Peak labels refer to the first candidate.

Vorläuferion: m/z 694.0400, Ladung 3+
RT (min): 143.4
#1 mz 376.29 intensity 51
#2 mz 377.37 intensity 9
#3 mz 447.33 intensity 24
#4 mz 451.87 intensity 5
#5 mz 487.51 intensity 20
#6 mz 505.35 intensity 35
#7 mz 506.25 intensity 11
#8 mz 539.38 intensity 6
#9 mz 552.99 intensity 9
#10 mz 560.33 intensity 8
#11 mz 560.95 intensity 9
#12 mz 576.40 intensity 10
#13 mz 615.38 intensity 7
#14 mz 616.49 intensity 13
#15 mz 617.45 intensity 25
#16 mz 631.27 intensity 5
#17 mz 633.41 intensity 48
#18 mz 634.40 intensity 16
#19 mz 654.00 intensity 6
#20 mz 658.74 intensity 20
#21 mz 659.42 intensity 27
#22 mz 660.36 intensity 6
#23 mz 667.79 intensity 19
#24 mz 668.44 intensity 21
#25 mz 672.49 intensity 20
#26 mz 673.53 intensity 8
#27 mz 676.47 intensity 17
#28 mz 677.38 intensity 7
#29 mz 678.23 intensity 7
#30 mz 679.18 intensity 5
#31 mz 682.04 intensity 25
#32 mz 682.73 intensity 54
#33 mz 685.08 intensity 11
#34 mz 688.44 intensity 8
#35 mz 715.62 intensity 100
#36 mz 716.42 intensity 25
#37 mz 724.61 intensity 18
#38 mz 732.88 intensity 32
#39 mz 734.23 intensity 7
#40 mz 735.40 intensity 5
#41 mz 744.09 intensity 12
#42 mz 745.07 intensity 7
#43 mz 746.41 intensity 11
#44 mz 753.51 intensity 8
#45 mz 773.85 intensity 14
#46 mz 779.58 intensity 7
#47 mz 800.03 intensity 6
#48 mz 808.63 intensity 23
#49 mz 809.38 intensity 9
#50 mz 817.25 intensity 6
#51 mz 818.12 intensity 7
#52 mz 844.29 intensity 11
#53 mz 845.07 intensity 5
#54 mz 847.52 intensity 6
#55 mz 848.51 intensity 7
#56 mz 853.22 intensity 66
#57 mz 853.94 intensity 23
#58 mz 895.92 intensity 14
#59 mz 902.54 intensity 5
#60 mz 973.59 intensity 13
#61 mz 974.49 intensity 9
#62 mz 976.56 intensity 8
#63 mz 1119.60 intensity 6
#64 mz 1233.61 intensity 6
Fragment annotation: 376.29 y1; 505.35 y2; 633.41 y3; 746.41 y4; 847.52 y5; 976.56 y6; 902.54 b6; 973.59 b7; 487.51 b7^2; 552.99 b8^2; 1233.61 b9; 617.45 b9^2; 667.79 b10^2; 724.61 b11^2; 853.22 b13^2; 615.38 y3-18; 715.62 b11-18^2; 779.58 b12-18^2; 377.37 y1 iso1; 506.25 y2 iso1; 634.40 y3 iso1; 974.49 b7 iso1
Hits: {"(tmt)-AMLDELAMETLQEK(tmt)": "secure"}
Chemical formula: C84[13C]8H156N18[15N]2O29S2
Monoisotopic mass: 2079.0998 Da
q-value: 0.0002
Organism: Homo sapiens
Neutral mass: 2079.098 Da
Order not shown by the fragments: A1-L6

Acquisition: The origin of the sample is Homo sapiens. Cleavage enzyme: trypsin. Spectra were acquired by CID fragmentation; the instrument was Orbitrap Fusion Lumos. Fragment tolerance: 0.5 m/z.